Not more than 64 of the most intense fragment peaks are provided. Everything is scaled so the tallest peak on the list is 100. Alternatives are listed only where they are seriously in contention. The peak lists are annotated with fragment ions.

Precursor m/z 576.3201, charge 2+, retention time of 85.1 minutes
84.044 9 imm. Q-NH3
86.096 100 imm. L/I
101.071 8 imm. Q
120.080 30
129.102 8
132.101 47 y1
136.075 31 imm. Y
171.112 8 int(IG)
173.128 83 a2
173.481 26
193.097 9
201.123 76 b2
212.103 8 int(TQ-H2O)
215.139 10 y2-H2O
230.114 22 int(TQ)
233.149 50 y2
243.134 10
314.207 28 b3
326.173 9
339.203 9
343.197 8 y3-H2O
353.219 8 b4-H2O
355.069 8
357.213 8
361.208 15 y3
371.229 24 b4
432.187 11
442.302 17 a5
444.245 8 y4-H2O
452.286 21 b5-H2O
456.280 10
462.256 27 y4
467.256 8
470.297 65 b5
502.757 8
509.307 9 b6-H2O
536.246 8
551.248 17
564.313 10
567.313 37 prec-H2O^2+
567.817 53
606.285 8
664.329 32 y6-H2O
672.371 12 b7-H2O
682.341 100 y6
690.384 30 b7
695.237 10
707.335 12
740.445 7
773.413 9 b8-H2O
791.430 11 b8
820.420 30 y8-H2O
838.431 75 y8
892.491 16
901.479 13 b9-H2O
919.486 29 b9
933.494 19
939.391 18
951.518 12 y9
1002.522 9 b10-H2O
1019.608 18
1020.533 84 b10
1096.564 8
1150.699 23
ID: SLIGVGYTQTL
Probability: 99%
Modifications: none
Error: +2.0 ppm
Matched intensity: 75%
Cleavages seen: 8 of 10
Protein's organism: Homo sapiens
Measured neutral mass: 1150.626 Da
Stretches of unproven order: S1-L2, G6-Y7

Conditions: Source organism: Homo sapiens. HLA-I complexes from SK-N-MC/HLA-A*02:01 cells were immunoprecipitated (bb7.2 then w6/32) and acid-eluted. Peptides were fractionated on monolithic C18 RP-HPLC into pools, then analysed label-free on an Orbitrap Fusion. There was no protease digestion in this experiment. Measurements were performed with Orbitrap Fusion as the instrument.